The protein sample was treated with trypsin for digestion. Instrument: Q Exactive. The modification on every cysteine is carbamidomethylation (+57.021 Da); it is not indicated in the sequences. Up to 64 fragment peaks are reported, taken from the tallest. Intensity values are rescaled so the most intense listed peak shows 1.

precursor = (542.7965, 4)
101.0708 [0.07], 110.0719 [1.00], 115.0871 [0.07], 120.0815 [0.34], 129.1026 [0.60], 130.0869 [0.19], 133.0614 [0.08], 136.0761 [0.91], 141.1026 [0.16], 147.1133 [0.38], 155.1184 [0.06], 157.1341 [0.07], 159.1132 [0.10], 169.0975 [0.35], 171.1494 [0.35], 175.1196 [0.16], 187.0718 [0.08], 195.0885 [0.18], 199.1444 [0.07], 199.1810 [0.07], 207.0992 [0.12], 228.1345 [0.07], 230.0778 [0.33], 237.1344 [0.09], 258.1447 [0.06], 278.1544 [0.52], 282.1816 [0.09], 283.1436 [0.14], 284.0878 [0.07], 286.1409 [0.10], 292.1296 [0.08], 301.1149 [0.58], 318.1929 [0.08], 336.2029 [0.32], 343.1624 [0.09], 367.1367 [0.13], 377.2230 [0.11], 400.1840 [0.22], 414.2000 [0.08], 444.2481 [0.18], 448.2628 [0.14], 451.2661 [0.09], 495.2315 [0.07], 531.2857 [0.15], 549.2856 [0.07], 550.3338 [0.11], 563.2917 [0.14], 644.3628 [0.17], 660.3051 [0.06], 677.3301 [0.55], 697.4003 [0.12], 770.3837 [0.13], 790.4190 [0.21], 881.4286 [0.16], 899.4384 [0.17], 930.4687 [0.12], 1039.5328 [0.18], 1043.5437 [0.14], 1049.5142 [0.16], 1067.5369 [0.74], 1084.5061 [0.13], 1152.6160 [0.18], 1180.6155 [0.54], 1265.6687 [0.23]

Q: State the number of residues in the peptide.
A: 20 residues.

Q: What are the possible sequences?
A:
* VVHGGDKFKEPAIINDAVMK - 99%

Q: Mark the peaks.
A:
| m/z | ion |
|---|---|
| 110.0719 | Imm-H |
| 120.0815 | Imm-F |
| 129.1026 | y1-18 |
| 130.0869 | y1-17 |
| 147.1133 | y1 |
| 171.1494 | a2 |
| 199.1444 | b2 |
| 230.0778 | GGD internal |
| 278.1544 | y2 |
| 282.1816 | PAI internal |
| 283.1436 | b6(2+) |
| 286.1409 | DAV internal |
| 301.1149 | NDA internal |
| 318.1929 | b3-18 |
| 336.2029 | b3 |
| 343.1624 | IND internal |
| 367.1367 | HGGD internal |
| 377.2230 | y3 |
| 400.1840 | NDAV internal |
| 414.2000 | INDA internal |
| 448.2628 | y4 |
| 549.2856 | b10(2+) |
| 563.2917 | y5 |
| 660.3051 | y6-17 |
| 677.3301 | y6 |
| 790.4190 | y7 |
| 1265.6687 | b12 |

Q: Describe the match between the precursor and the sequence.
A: Error in ppm: +5.0 (calculated m/z 542.7938).